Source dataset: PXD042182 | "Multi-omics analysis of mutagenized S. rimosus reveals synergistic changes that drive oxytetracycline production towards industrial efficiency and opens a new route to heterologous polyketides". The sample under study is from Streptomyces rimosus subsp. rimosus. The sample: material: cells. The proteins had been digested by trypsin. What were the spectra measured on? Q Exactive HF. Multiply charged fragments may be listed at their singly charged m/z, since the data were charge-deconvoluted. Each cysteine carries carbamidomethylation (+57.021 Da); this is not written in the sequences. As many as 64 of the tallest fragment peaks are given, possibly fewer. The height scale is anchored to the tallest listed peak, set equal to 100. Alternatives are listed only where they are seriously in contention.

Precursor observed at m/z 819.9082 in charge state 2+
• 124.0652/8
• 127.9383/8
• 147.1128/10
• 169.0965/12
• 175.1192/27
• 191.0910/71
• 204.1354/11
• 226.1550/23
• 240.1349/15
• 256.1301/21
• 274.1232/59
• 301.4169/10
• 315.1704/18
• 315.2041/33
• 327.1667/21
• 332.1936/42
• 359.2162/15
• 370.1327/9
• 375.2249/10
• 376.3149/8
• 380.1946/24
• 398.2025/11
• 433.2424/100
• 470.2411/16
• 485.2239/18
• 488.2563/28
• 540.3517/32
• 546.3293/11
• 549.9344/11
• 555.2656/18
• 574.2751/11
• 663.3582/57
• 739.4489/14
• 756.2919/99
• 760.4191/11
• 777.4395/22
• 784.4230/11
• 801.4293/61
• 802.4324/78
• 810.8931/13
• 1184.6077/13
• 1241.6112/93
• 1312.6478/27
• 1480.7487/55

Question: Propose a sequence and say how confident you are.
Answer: TGPAAGGDSADGAAPKPAK
Probability correct: 99%

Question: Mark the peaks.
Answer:
  147.1128 y1
  240.1349 int. PAA
  256.1301 b3
  315.2041 y3
  327.1667 b4
  380.1946 b5-H2O
  398.2025 b5
  540.3517 y5
  739.4489 y8
  810.8931 p-H2O++
  1184.6077 y13
  1241.6112 y14
  1312.6478 y15
  1480.7487 y17

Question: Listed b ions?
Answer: b3, b4 and b5.

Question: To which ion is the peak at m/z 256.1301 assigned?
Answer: That's b3 at m/z 256.1301, in other words the first 3 residues (TGP), charge 1+.